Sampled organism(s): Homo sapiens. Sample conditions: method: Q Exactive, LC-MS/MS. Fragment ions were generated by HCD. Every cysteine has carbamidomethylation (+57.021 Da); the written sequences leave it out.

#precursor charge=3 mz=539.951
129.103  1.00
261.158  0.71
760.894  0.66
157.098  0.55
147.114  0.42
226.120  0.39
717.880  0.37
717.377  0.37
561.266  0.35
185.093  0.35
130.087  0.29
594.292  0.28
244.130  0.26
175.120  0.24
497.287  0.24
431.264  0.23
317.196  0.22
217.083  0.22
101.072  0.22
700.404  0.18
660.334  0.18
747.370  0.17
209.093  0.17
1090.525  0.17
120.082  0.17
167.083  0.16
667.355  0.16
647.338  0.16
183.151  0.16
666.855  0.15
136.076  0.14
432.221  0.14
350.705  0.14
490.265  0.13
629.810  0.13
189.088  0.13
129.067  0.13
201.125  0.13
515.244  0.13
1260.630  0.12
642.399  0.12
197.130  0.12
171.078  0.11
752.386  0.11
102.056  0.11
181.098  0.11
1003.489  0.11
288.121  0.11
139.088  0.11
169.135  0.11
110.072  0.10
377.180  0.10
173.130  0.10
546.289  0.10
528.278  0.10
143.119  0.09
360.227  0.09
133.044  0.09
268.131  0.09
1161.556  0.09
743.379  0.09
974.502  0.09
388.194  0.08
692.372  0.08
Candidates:
1) PSTGERFPVTDAVNK (0.99)
Modified residues: none
Chemical formula: C70H112N20O24
Share of listed intensity explained: 63%
Protein match: Plectin (PLEC, Q15149)
Protein's organism: Homo sapiens
Neutral mass: 1616.831 Da
Order not shown by the fragments: G4-F7, P8-V9
Peak labels: [(102.056, "imm(E)"), (120.082, "imm(F)"), (129.103, "y1-H2O"), (130.087, "y1-NH3"), (147.114, "y1"), (157.098, "a2"), (167.083, "b2-H2O"), (169.135, "internal-PV-CO"), (171.078, "internal-ST-H2O"), (173.130, "internal-VT-CO"), (185.093, "b2"), (189.088, "internal-ST"), (197.130, "internal-PV"), (201.125, "internal-VT"), (217.083, "internal-TD"), (244.130, "y2-NH3"), (261.158, "y2"), (268.131, "b3-H2O"), (288.121, "internal-TGE"), (360.227, "y3"), (388.194, "b7++"), (431.264, "y4"), (528.278, "y5-H2O"), (546.289, "y5"), (594.292, "b11++"), (629.810, "b12++"), (647.338, "y6"), (666.855, "y12++"), (667.355, "y12++ isotope"), (717.377, "y13++"), (717.880, "y13++ isotope"), (752.386, "y14-NH3++"), (760.894, "y14++")]